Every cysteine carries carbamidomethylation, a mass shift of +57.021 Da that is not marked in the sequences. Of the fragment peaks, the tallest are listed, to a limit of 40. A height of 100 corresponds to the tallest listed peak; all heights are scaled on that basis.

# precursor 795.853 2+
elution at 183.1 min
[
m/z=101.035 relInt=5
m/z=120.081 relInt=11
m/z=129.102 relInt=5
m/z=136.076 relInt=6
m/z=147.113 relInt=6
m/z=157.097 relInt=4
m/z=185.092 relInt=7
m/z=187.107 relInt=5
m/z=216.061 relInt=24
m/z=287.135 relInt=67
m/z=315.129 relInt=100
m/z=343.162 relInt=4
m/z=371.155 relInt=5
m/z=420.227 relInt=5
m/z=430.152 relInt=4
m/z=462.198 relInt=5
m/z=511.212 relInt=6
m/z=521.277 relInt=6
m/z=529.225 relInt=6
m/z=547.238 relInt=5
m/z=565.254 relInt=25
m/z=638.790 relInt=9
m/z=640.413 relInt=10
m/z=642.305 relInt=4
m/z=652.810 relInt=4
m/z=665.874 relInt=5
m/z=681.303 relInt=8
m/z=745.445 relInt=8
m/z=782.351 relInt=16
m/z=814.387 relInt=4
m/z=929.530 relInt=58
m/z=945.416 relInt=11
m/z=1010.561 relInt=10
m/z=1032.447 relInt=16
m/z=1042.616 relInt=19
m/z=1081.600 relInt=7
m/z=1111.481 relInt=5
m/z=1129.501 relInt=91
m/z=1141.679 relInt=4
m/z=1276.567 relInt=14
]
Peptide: [Carbamyl]-GDVFPSYTCTCLK, confident
Modified residues: carbamylation on the N-terminus; Chemical formula: C68H103N17O23S2; Monoisotopic mass: 1589.6854 Da; Protein match: Lactadherin (MFGE8, Q08431); Position in protein: 47-59; Protein's organism: Homo sapiens; Residues the ladder does not order: C11-L12
Matched peaks: 315.129 (b(3)) | 1129.501 (y(9)) | 287.135 (a(3)) | 565.254 (y(9)²⁺) | 216.061 (b(2)) | 1032.447 (y(8)) | 782.351 (y(6)) | 1276.567 (y(10)) | 120.081 (immonium F) | 945.416 (y(7)) | 638.790 (y(10)²⁺) | 681.303 (y(5)) | 185.092 (internal PS) | 147.113 (y(1)) | 521.277 (y(4)) | 136.076 (immonium Y) | 420.227 (y(3)) | 129.102 (y(1)-H2O) | 462.198 (b(4)) | 1111.481 (y(9)-H2O) | 101.035 (b(1)) | 157.097 (internal PS-CO)

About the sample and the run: Sample from Homo sapiens. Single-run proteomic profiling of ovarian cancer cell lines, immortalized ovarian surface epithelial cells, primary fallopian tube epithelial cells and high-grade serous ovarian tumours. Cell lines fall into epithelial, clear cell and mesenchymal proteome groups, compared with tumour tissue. Conditions of this sample: material: cell line; strain: SNU119. The protease here was trypsin. Fragmentation was carried out by HCD.